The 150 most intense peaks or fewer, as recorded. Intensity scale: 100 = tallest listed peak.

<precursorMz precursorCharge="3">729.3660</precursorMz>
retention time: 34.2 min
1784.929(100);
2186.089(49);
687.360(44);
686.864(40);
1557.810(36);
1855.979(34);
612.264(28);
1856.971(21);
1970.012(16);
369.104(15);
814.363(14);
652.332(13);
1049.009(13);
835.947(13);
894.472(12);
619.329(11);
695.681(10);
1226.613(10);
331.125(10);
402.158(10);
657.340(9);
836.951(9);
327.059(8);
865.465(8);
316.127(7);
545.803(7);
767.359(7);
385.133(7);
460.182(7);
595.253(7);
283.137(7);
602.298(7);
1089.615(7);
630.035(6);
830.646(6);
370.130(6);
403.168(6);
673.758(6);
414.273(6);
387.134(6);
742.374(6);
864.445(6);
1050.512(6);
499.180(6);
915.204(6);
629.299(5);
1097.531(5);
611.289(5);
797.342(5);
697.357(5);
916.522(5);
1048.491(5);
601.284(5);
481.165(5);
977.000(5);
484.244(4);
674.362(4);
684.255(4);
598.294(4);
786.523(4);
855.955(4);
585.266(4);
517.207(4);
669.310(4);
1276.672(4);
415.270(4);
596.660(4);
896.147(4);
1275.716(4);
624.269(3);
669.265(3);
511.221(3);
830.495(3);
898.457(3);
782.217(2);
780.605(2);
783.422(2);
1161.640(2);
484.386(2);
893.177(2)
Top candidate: TDNAGGLGQPN(+0.98)AASTRPYPVAK (moderate, 70%)
Peaks accounted for: 414.27 = y4; 830.50 = y7; 1089.62 = y10; 686.86 = y13 2+; 1557.81 = y15; 835.95 = y16 2+; 864.45 = y17 2+; 1784.93 = y18; 1855.98 = y19; 619.33 = y19 3+; 1970.01 = y20; 657.34 = y20 3+; 695.68 = y21 3+; 331.13 = b3; 402.16 = b4; 629.30 = b7; 814.36 = b9; 742.37 = y14-NH3 2+; 855.96 = y17-NH3 2+; 977.00 = y20-NH3 2+; 385.13 = b4-NH3; 499.18 = b6-NH3; 611.29 = b7-H2O; 612.26 = b7-NH3; 797.34 = b9-NH3; 2186.09 = parent; 687.36 = y13 2+ isotope; 1856.97 = y19 isotope

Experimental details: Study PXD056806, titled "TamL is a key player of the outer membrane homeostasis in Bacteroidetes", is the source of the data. The origin of the sample is Flavobacterium johnsoniae. Experimental condition: medium: CYE medium. Digested with trypsin. Measured on timsTOF Pro.